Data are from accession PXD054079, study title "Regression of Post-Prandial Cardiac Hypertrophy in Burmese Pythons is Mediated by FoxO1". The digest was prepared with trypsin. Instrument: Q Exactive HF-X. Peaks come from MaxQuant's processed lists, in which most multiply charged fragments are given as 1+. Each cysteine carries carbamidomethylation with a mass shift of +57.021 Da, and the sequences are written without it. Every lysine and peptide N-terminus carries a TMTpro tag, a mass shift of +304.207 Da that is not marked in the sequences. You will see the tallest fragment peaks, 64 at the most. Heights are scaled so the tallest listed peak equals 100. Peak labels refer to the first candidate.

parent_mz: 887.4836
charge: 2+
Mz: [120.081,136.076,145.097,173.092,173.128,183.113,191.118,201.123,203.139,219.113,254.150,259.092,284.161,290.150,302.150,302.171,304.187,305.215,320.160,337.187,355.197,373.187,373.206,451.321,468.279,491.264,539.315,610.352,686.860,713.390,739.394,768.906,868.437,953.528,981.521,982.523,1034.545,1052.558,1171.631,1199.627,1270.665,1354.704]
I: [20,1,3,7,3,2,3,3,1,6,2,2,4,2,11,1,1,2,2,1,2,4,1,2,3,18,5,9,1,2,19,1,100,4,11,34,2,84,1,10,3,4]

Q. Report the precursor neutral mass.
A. 1772.953 Da, calculated as (m/z − 1.00728) × 2.

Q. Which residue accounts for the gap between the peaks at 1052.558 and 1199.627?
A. Delta = 147.069; match: phenylalanine (F) (residue mass 147.068).

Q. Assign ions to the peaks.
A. 203.14 (y2) | 304.19 (y3) | 468.28 (b1) | 539.32 (b2) | 610.35 (b3) | 739.39 (b4) | 868.44 (b5) | 981.52 (b6) | 1052.56 (b7) | 1199.63 (b8) | 1270.67 (b9) | 1034.55 (b7-H2O) | 953.53 (a6) | 1171.63 (a8) | 145.10 (internal-AT-CO) | 173.09 (internal-AT) | 173.13 (internal-TV-CO) | 183.11 (internal-TV-H2O) | 191.12 (internal-AF-CO) | 201.12 (internal-TV) | 219.11 (internal-AF) | 259.09 (internal-EE) | 284.16 (internal-TVT-H2O) | 290.15 (internal-AFA) | 302.15 (internal-FAT-H2O) | 302.17 (internal-TVT) | 320.16 (internal-FAT) | 373.21 (internal-ATVT) | 120.08 (F immonium) | 136.08 (Y immonium) | 305.22 (tag ion)

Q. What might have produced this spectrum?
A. YAAEEIAFATVTAL
Confidence: almost certain, 99%

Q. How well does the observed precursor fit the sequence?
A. theoretical_mz=887.4833; error=+0.3 ppm.

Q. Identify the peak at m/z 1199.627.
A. The peak at m/z 1199.627 is assigned to b8, which represents the first 8 residues (YAAEEIAF), charge 1+.

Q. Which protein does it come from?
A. Fructose-bisphosphate aldolase (ALDOA, A0A9F2MXU9), residues 244 to 257.